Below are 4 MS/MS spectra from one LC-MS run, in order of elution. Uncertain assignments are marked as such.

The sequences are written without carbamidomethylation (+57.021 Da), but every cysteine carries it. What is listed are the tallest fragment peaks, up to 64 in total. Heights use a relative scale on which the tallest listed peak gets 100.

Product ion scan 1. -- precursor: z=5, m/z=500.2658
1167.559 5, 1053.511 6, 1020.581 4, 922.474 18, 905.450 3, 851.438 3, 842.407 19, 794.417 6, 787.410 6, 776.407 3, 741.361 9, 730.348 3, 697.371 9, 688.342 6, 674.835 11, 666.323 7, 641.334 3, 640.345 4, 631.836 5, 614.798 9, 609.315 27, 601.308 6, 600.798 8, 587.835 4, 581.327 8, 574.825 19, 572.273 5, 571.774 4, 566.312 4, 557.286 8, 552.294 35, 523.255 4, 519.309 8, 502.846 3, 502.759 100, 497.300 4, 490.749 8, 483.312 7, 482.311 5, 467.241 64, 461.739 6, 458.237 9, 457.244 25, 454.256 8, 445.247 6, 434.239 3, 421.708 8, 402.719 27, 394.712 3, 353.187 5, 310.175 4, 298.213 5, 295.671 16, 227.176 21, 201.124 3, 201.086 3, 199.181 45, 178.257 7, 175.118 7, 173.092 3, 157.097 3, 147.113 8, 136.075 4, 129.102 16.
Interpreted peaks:
175.12  y1 +R
434.24  y4 +TTG
295.67  y5^2+ +R
353.19  y6^2+ +D
402.72  y7^2+ +V
467.24  y8^2+ +E
502.76  y9^2+ +A
552.29  y10^2+ +V
609.32  y11^2+ +N
674.84  y12^2+ +M
227.18  b2 +II
298.21  b3 +A
454.26  b9^2+
1020.58  b10 +I
574.83  b11^2+ +Q
640.35  b12^2+ +M
697.37  b13^2+ +N
688.34  y6-17
787.41  y7-17
458.24  y8-18^2+
600.80  y11-17^2+
666.32  y12-17^2+
730.35  y13-17^2+
445.25  b9-18^2+
566.31  b11-17^2+
631.84  b12-17^2+
199.18  a2
173.09  AE-28 internal
201.09  AE internal
201.12  SI internal
Sequences that fit:
#1 IIAAKDHASIQMNVAEVDRTTGR selected as M+1, firm, 99%
Formula: C104H178N34O35S
Measured neutral mass: 2496.293 Da (M+1 peak)
Order taken from the database: A4-S9, T20-G22

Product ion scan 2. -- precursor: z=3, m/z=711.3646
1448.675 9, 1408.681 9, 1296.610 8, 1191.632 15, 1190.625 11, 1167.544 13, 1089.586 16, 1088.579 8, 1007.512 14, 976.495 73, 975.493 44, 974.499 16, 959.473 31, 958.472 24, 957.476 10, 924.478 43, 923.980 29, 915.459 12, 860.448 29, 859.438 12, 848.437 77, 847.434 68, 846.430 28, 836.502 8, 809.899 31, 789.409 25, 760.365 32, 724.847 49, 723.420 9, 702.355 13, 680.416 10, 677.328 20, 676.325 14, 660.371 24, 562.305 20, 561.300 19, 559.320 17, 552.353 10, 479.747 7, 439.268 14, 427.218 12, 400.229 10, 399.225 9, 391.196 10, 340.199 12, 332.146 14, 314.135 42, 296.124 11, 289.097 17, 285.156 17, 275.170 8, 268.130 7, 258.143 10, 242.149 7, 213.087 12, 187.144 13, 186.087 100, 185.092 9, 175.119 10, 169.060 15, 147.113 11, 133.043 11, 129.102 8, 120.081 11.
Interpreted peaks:
147.11  y1 +K
275.17  y2 +Q
559.32  y5 +GQV
660.37  y6 +T
789.41  y7 +E
860.45  y8 +A
1007.51  y9 +F
1167.54  y10 +C
1296.61  y11 +Q(+0.98)
924.48  y16^2+
186.09  b2 +AN
285.16  b3 +V
723.42  b7
836.50  b8 +I
129.10  y1-18
258.14  y2-17
915.46  y16-18^2+
169.06  b2-17
268.13  b3-17
340.20  PNK internal
439.27  VPNK internal
552.35  PNKVI internal
120.08  imm F
133.04  imm C(cam)
Sequences that fit:
#1 ANVPNKVIQ(+0.98)CFAETGQVQK, good, 85%
#2 ANVPNKVIQCFAETGQVQK selected as M+1, speculative, 15%
The extra dalton could be deamidation or an isotope peak.
Formula: C92H150N26O30S
Measured neutral mass: 2131.072 Da
Order taken from the database: A1-N2, P4-V7, G15-V17

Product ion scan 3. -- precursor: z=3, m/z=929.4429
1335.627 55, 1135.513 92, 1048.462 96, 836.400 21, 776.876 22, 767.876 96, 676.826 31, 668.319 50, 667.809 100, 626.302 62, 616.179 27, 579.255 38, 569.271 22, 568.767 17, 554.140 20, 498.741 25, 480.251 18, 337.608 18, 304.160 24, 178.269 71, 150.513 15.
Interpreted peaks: -
Sequences that fit: unknown
Measured neutral mass: 2785.307 Da

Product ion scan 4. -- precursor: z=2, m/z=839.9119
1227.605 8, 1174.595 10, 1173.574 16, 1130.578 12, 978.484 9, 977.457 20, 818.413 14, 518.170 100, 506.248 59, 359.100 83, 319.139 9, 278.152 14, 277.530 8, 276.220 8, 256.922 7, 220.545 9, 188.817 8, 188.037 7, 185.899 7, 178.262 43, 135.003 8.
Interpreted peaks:
278.15  y2 +MK
506.25  y4 +PM
319.14  b3 +(+43.01)-FAG
977.46  b8
1173.57  b10 +PV
Sequences that fit:
#1 (+43.01)-FAGLHFFNPVPMMK, speculative, 35%
#2 none of these, fair, 65%
Measured neutral mass: 1677.809 Da

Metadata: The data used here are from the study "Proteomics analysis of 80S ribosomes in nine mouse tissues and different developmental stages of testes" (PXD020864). The biological material was derived from Mus musculus. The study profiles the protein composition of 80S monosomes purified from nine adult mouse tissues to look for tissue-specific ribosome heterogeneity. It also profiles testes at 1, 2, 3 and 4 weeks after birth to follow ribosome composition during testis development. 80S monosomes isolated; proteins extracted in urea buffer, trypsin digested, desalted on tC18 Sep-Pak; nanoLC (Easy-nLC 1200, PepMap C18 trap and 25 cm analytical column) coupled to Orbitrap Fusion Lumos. Sample conditions: material: kidney; time: adult; extract: 80S ribosome (monosome) proteins. Proteolysis: trypsin. Instrument: Orbitrap Fusion Lumos (fragmentation by HCD).